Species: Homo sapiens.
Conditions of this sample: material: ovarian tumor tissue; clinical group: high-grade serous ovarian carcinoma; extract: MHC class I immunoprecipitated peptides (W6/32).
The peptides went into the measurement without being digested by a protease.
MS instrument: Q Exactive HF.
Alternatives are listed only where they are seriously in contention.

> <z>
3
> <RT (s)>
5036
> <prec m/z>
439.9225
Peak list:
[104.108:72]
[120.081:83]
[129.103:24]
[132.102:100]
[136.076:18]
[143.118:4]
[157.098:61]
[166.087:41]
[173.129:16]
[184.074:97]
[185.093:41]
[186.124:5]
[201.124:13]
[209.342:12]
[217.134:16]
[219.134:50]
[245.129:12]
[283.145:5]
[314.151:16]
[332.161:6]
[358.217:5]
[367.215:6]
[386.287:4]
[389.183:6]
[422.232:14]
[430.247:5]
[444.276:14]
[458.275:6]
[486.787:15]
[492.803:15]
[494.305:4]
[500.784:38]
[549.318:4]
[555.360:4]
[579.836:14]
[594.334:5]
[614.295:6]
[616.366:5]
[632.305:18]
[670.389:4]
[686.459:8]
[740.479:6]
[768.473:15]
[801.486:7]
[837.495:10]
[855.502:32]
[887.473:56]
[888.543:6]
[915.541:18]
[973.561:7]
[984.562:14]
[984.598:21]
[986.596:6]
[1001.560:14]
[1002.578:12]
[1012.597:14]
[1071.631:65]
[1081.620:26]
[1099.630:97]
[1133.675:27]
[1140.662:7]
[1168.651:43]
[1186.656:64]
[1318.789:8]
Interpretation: SPFGKDVRLVSL (high)
Molecular formula: C60H100N16O17
Calculated mass: 1316.7452 Da
Mass error: +0.3 ppm
Explained intensity: 60%
Measured neutral mass: 1316.746 Da
Order taken from the database: S1-P2, V7-R8
Identified fragments: 132.102 is y1; 1099.630 is b10; 120.081 is imm F; 1071.631 is a10; 1186.656 is b11; 157.098 is a2; 887.473 is b8; 219.134 is y2; 1168.651 is b11-H2O; 185.093 is b2; 500.784 is b9^2; 1133.675 is y10; 1081.620 is b10-H2O; 632.305 is b6; 217.134 is int. PF-CO; 314.151 is b3-H2O; 201.124 is y2-H2O; 245.129 is int. PF; 686.459 is y6; 801.486 is y7; 986.596 is y9; 389.183 is b4; 332.161 is b3; 614.295 is b6-H2O; 430.247 is int. PFGK; 186.124 is int. GK